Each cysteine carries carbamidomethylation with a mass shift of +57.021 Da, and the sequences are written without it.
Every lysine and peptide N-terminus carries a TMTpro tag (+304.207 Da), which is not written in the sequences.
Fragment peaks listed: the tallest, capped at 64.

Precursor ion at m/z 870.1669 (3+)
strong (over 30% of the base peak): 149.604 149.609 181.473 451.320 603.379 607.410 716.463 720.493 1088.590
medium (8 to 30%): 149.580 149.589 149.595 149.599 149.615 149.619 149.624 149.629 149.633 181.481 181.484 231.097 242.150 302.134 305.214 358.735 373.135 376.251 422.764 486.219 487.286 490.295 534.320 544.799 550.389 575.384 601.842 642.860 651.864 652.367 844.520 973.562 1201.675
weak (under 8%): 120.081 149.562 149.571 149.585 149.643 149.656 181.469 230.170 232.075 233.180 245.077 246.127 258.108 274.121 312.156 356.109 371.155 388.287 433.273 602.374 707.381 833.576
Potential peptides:
1) AGGILQEDITEACLILGVK, probability 99%
PTMs: only the fixed ones
Theoretical neutral mass: 2607.4803 Da
Precursor mass error: -0.5 ppm
Bonds covered: 14 of 18
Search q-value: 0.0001
Source protein: Alpha-aminoadipic semialdehyde synthase, mitochondrial (Aass, Q99K67)
Protein positions: 75-93
Species: Mus musculus
Measured neutral mass: 2607.479 Da
Assignments: internal TE at 231.097; internal AC at 232.075; internal LQ at 242.150; internal ED at 245.077; internal CL-CO at 246.127; internal QE at 258.108; internal CL at 274.121; internal TEA at 302.134; tag ion at 305.214; internal QED at 373.135; b1 at 376.251; b2 at 433.273; y1 at 451.320; internal LQED at 486.219; b3 at 490.295; y2 at 550.389; a4 at 575.384; b4 at 603.379; y3 at 607.410; b5 at 716.463; y4 at 720.493; y5 at 833.576; b6 at 844.520; b7 at 973.562; b8 at 1088.590; b9 at 1201.675

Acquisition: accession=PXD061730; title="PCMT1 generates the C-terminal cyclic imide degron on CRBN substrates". Species in the dataset: Homo sapiens and Mus musculus. Experimental condition: run type: fraction series; material: hippocampus; tmt channels: wild type and Crbn knockout mice (4 each); fraction: 14. The proteins underwent trypsin digestion. Acquired on Orbitrap Eclipse with HCD.